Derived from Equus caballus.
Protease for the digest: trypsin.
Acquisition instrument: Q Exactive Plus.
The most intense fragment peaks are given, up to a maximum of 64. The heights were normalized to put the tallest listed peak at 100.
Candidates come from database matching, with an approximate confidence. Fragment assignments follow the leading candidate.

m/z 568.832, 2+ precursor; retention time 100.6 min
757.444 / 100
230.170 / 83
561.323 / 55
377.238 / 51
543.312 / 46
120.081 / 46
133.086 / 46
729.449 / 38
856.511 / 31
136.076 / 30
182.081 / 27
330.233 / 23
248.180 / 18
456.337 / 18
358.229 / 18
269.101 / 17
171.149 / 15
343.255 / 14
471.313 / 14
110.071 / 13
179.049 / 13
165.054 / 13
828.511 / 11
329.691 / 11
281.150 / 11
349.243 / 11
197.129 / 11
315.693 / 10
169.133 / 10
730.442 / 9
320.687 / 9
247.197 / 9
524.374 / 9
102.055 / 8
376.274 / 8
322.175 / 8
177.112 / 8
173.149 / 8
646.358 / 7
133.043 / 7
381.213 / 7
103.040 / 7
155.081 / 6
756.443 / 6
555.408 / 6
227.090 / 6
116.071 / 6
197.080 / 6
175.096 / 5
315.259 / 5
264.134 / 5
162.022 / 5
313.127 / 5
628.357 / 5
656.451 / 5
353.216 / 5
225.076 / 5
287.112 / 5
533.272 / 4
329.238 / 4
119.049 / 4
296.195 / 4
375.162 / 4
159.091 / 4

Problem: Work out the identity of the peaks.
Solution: y1 +Y 182.081 | y2 +V 281.150 | b1 +[+229.1629]-F 377.238 | b3 +PS 561.323 | b5 +PV 757.444 | b6 +V 856.511 | b3-H2O 543.312 | a1 349.243 | a5 729.449 | PV-CO internal 169.133 | PV internal 197.129 | PVV internal 296.195 | PSPV internal 381.213 | F immonium 120.081 | Y immonium 136.076 | tag ion 230.170

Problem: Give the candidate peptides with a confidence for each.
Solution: [+229.1629]-FPSPVVVY
Conf.: probable, 95%

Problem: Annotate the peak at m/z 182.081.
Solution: The ion y1 gives the peak at m/z 182.081; it corresponds to the last residue (Y), charge 1+.